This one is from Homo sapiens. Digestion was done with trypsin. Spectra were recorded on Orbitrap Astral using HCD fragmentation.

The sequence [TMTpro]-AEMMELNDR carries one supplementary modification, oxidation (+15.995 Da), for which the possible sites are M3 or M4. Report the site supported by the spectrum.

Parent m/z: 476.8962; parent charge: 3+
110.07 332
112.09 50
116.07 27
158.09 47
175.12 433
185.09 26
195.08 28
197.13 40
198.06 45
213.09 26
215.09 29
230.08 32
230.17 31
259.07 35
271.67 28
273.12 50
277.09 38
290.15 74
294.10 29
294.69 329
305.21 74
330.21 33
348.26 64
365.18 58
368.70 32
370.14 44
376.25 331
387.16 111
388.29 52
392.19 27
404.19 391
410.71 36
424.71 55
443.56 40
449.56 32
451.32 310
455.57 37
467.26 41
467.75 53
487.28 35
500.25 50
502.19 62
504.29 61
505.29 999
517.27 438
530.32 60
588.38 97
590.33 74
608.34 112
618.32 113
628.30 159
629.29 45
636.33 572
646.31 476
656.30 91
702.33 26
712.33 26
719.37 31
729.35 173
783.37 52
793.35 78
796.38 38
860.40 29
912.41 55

The modification is assigned to M4: [TMTpro]-AEMM[Oxidation]ELNDR. The site that agrees with b3 at 636.33 and y6 at 793.35 is M4 and not M3.

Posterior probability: 99%
Peaks accounted for:
imm R-NH3 112.09
y1-NH3 158.09
y1 175.12
internal ND 230.08
internal M[Oxidation]E-H2O 259.07
y2-NH3 273.12
internal M[Oxidation]E 277.09
y2 290.15
intact tag 305.21
a1 348.26
b1 376.25
y3-NH3 387.16
y3 404.19
prec-CH4SO+++ 455.57
b2-H2O 487.28
y4-NH3 500.25
b2 505.29
y4 517.27
a3 608.34
b3-H2O 618.32
y5-H2O 628.30
y5-NH3 629.29
b3 636.33
y5 646.31
b4-CH4SO 719.37
y6-CH4SO 729.35
b4 783.37
y6 793.35
y7-CH4SO 860.40
b5 912.41